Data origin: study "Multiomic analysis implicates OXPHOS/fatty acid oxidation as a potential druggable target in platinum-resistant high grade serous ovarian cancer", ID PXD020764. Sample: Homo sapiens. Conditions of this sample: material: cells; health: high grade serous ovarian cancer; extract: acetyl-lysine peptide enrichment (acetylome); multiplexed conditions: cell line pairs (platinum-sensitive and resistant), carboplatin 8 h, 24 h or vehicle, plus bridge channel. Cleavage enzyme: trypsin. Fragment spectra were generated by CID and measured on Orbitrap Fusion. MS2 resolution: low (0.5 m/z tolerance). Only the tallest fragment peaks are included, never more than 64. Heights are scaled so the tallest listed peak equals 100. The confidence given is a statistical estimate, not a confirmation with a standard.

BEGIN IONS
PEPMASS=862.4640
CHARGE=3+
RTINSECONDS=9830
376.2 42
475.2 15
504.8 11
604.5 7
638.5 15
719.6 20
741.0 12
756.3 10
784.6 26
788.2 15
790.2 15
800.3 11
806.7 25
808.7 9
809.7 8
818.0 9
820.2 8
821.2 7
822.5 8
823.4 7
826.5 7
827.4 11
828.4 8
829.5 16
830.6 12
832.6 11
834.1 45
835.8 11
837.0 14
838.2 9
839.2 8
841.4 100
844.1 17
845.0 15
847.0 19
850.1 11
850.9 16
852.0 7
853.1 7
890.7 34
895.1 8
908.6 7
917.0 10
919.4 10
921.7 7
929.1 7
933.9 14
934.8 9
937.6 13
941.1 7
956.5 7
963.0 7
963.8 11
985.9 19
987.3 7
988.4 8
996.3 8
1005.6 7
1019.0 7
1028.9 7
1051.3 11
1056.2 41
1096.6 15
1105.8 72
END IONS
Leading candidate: [TMT6plex]-EK[Acetyl]FSQLAEAYEVLSDEVK[TMT6plex]
Chance of being right: 99%
PTMs: a TMT 6/10/11-plex tag on the N-terminus, acetylation on K2 and a TMT 6/10/11-plex tag on K18; Elemental formula: C111[13C]8H187N23[15N]2O38; Explained intensity: 40%; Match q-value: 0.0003; Protein match: DnaJ homolog subfamily A member 3, mitochondrial (DNAJA3, Q96EY1); Residues: 133-150; Protein's organism: Homo sapiens; Precursor neutral mass: 2584.370 Da; Order not shown by the fragments: E1-A7, E8-A9, Y10-E11
Fragment assignments:
- y_1, 376.2
- y_2, 475.2
- y_3, 604.5
- b_9^2+, 638.5
- y_4, 719.6
- y_11^2+, 756.3
- b_11^2+, 784.6
- y_5, 806.7
- b_12^2+, 834.1
- b_13^2+, 890.7
- y_6, 919.4
- b_14^2+, 933.9
- b_16^2+, 1056.2
- b_17-H2O^2+, 1096.6
- b_17^2+, 1105.8